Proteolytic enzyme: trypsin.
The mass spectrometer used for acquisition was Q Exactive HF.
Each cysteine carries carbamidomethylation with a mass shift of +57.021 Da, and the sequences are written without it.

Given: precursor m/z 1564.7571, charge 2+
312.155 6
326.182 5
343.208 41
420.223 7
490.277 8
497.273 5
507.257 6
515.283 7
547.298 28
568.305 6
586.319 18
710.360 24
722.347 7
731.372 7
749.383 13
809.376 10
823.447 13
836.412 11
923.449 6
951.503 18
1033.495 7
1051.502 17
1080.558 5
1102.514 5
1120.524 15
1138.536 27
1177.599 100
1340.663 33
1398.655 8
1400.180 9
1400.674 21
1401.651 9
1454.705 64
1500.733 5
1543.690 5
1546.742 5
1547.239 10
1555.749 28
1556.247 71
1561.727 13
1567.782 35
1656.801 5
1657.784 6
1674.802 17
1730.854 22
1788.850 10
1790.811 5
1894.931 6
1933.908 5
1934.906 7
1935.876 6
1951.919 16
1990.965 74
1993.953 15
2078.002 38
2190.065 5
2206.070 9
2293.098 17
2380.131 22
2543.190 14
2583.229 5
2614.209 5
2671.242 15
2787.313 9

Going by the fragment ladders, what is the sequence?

A neutral mass of 3127.500 Da follows from the precursor at m/z 1564.7571 with charge 2+.

y-ion series, C-terminus onward, starting at 19.018 (water plus a proton):
y ion 343.208: +324.190 = a gap (residues unknown)
y ion 490.277: +147.069 = F
y ion 547.298: +57.021 = G
y ion 710.360: +163.062 = Y
y ion 823.447: +113.087 = L/I
y ion 951.503: +128.056 = Q
y ion 1080.558: +129.055 = E
y ion 1177.599: +97.041 = P
y ion 1340.663: +163.064 = Y
y ion 1454.705: +114.042 = N
y ion 1567.782: +113.077 = L/I
y ion 1730.854: +163.072 = Y
y ion 1990.965: +260.111 = a gap, perhaps L/I + M(+15.99), or P + Y
y ion 2078.002: +87.037 = S
y ion 2206.070: +128.068 = Q
y ion 2293.098: +87.028 = S
y ion 2380.131: +87.033 = S
y ion 2543.190: +163.059 = Y
y ion 2614.209: +71.019 = A
y ion 2671.242: +57.033 = G
Final y -> MH+: 457.26 = a gap (residues unknown)

b series, read from the N-terminus, beginning at a proton (1.007):
b ion 515.283: +514.276 = a gap (residues unknown)
b ion 586.319: +71.036 = A
b ion 749.383: +163.064 = Y
b ion 836.412: +87.029 = S
b ion 923.449: +87.037 = S
b ion 1051.502: +128.053 = Q
b ion 1138.536: +87.034 = S
b ion 1398.655: +260.119 = a gap, perhaps L/I + M(+15.99), or P + Y
b ion 1561.727: +163.072 = Y
b ion 1674.802: +113.075 = L/I
b ion 1788.850: +114.048 = N
b ion 1951.919: +163.069 = Y

That gives {457.26}GAYSSQS{260.119}YLNYPEQLYGF{324.190}; these steps do not settle the rest. L stands for leucine or isoleucine, which have the same mass.

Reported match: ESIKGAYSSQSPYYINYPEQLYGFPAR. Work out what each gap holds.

457.26: ESIK, 457.254 by calculation
260.119: PY, 260.116 by calculation
324.190: PAR, 324.191 by calculation
Whole peptide: calculated 3127.493 Da, measured 3127.500.

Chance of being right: 99%
Fragment ions:
343.208: y3 +PAR
490.277: y4 +F
547.298: y5 +G
710.360: y6 +Y
823.447: y7 +L
951.503: y8 +Q
1080.558: y9 +E
1177.599: y10 +P
1340.663: y11 +Y
1454.705: y12 +N
1567.782: y13 +I
1730.854: y14 +Y
1990.965: y16 +PY
2078.002: y17 +S
2206.070: y18 +Q
2293.098: y19 +S
2380.131: y20 +S
2543.190: y21 +Y
2614.209: y22 +A
2671.242: y23 +G
1400.180: y24^2 +K
515.283: b5
586.319: b6 +A
749.383: b7 +Y
836.412: b8 +S
923.449: b9 +S
1051.502: b10 +Q
1138.536: b11 +S
1398.655: b13 +PY
1561.727: b14 +Y
1674.802: b15 +I
1788.850: b16 +N
1951.919: b17 +Y
326.182: y3-NH3
312.155: b3-H2O
497.273: b5-H2O
568.305: b6-H2O
731.372: b7-H2O
1033.495: b10-H2O
1120.524: b11-H2O
1543.690: b14-H2O
1656.801: b15-H2O
1657.784: b15-NH3
1933.908: b17-H2O
1555.749: prec-H2O^2
1556.247: prec-NH3^2
420.223: KGAY internal
1400.674: y24^2 M+1
1934.906: b17-H2O M+1